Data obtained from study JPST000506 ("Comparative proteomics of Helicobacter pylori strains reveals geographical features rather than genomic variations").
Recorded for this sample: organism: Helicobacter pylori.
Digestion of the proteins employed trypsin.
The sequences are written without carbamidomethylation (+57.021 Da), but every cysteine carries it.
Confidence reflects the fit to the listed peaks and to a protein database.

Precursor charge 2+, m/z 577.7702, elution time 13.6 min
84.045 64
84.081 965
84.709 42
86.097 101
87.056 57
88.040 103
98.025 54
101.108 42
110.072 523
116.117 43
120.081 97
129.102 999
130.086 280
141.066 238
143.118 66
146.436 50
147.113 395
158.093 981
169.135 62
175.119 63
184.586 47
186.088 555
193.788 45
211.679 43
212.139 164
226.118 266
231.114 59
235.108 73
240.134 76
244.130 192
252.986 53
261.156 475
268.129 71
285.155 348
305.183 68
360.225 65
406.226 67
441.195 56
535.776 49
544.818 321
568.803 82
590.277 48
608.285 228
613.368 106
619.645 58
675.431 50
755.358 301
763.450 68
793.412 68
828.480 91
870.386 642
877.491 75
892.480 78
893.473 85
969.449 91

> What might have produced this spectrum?
1. NAVDFSDTSAK (prob. 99%)

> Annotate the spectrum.
84.081 -> imm(K-NH3) | 87.056 -> a1 | 88.040 -> imm(D) | 101.108 -> imm(K) | 120.081 -> imm(F) | 129.102 -> y1-H2O | 130.086 -> y1-NH3 | 147.113 -> y1 | 158.093 -> a2 | 186.088 -> b2 | 235.108 -> int(FS) | 268.129 -> b3-NH3 | 285.155 -> b3 | 305.183 -> y3 | 406.226 -> y4 | 590.277 -> y6-H2O | 608.285 -> y6 | 755.358 -> y7 | 870.386 -> y8 | 969.449 -> y9

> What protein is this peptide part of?
HlyC/CorC family transporter (EC574_05195, A0A221J920, Helicobacter pylori), residues 220 to 230 (not unique: other genes encoding it, 35).